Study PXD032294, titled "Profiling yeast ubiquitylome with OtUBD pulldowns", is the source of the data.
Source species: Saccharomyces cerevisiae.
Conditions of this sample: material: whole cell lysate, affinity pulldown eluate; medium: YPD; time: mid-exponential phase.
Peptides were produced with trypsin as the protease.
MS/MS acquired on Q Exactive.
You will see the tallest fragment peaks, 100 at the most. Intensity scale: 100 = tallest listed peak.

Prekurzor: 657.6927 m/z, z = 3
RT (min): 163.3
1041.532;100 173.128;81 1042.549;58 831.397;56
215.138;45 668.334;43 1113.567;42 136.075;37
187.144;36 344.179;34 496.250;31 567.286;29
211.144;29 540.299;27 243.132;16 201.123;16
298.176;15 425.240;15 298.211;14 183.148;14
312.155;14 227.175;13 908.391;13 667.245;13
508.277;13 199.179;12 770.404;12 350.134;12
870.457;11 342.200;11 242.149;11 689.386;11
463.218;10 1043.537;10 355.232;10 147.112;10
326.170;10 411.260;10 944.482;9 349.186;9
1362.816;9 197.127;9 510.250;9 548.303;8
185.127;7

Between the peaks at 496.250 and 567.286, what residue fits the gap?
The step is 71.036; alanine (A) has residue mass 71.037 and matches it.

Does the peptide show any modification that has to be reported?
None to report.

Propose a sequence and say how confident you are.
1) FSDLLLQIPLYTAYSAR (high, 99%)

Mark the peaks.
136.075 [immonium Y], 342.200 [int DLL], 350.134 [b3], 355.232 [int LLQ], 463.218 [b4], 496.250 [y4], 567.286 [y5], 668.334 [y6], 689.386 [b6], 831.397 [y7], 944.482 [y8], 1041.532 [y9]

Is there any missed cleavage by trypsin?
No site was missed.

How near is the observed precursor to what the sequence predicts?
Since the calculated m/z is 657.6910, the error works out to +2.5 ppm.

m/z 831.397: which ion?
The peak at m/z 831.397 comes from y7, that is, the last 7 residues (YTAYSAR), charge 1+.